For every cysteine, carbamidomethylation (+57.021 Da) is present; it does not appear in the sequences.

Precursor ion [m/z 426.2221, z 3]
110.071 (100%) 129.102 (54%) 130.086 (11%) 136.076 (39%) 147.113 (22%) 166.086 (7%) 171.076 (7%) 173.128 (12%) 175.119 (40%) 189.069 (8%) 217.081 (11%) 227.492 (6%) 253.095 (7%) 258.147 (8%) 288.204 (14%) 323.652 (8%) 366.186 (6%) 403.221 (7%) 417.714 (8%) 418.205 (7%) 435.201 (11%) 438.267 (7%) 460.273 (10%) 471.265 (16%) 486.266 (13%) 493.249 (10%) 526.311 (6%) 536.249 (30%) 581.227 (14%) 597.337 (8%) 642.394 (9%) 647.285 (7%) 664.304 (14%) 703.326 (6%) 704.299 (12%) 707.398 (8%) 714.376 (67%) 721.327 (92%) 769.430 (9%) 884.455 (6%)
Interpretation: YKTDTAHALEK
ID confidence: 0.99
Molecular formula: C56H89N15O19; Precursor error: -1.1 ppm; Intensity explained: 38%; Bond coverage: 6 of 10; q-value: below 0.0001; From protein: Epiplakin 1 (EPPK1, A0A3Q1LMV9); Location: 2141-2151; Order not shown by the fragments: Y1-K2, T5-A6, A8-E10
Identified fragments: imm(H) = 110.071; y1-H2O = 129.102; y1-NH3 = 130.086; imm(Y) = 136.076; y1 = 147.113; y2-H2O = 258.147; y4 = 460.273; y9++ = 493.249; y5 = 597.337; y7 = 769.430; y8 = 884.455

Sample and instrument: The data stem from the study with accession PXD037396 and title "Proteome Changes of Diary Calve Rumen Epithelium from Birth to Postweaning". Sampled organism(s): Bos taurus. The study follows how the rumen epithelium of dairy calves changes in protein make-up from birth to after weaning. Male Holstein calves were sampled at day 0, 30, 60 and 90 of age, five per age. Their rumen epithelium was profiled by label-free shotgun proteomics. The digesting enzyme was trypsin. The fragmentation method was HCD, and the measurements were made on Q Exactive HF.